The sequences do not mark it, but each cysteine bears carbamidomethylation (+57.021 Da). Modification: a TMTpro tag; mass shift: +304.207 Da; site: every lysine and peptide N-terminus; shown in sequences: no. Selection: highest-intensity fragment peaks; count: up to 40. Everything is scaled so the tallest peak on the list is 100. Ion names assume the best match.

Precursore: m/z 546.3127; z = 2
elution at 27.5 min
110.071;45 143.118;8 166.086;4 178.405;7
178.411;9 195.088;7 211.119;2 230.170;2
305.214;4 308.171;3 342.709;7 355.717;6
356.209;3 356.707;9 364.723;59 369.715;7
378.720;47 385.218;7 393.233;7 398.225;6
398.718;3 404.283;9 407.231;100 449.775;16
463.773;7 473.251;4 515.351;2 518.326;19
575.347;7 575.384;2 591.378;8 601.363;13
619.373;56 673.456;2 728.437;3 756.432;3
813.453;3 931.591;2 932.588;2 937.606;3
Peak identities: 166.086: y(1) +F | 473.251: y(4) +HGI | 404.283: b(1) +V | 518.326: b(2) +N | 619.373: b(3) +T | 756.432: b(4) +H | 378.720: b(4)++ | 813.453: b(5) +G | 407.231: b(5)++ | 463.773: b(6)++ +I | 601.363: b(3)-H2O | 369.715: b(4)-H2O++ | 398.225: b(5)-H2O++ | 398.718: b(5)-NH3++ | 591.378: a(3) | 728.437: a(4) | 195.088: internal HG | 308.171: internal HGI | 110.071: immonium H | 305.214: cleaved tag
Possible peptides:
  VNTHGIF (98%)
Modified residues: only the fixed ones
Molecular formula: C44[13C]7H79N11[15N]2O13
Precursor error: +1.2 ppm
Protein: Heat shock protein 105 kDa (HSPH1, Q92598)
Protein positions: 484-490
Protein's organism: Homo sapiens
Observed mass: 1090.611 Da

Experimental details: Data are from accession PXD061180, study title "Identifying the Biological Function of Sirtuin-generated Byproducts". Sample source (organism): Homo sapiens. Recorded for this sample: strain: HCT116; material: cell lysate; extract: soluble fraction after 48-58 °C heat gradient; multiplexed treatments: water control, O-acetyl-ADP-ribose, ADP-ribose, nicotinamide, NAD, AMP (1 mM each). Cleavage enzyme: trypsin. Instrument: Orbitrap Fusion Lumos, HCD.